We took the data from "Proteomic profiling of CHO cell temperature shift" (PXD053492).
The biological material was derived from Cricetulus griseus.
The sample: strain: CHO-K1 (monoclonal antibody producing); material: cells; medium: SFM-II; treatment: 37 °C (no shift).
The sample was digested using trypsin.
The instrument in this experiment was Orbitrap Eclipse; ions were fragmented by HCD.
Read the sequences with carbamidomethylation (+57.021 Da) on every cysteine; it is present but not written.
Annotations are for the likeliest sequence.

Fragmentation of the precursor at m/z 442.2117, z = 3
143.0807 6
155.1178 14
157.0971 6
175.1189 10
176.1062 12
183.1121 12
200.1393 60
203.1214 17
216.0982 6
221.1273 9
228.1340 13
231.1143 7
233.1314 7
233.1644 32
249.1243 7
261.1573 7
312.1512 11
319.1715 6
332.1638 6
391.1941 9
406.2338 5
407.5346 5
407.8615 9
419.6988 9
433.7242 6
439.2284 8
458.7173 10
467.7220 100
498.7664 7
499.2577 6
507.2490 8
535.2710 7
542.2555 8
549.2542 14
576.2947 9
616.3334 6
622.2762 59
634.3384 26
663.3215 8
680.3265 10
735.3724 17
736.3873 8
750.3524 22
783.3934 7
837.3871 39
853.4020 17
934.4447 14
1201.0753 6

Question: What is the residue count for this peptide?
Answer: Peptide length = 11 residues.

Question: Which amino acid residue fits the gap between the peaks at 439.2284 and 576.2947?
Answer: The spacing of 137.0663 matches histidine (H), whose residue mass is 137.0589.

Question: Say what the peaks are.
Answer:
175.1189	y1 +R
439.2284	y3 +YT
576.2947	y4 +H
663.3215	y5 +S
332.1638	y5++
750.3524	y6 +S
837.3871	y7 +S
934.4447	y8 +P
467.7220	y8++
312.1512	y8+++
549.2542	y9++ +Y
228.1340	b2 +NL
391.1941	b3 +Y
458.7173	y8-H2O++
200.1393	a2

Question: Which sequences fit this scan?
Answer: NLYPSSSHYTR [very strong]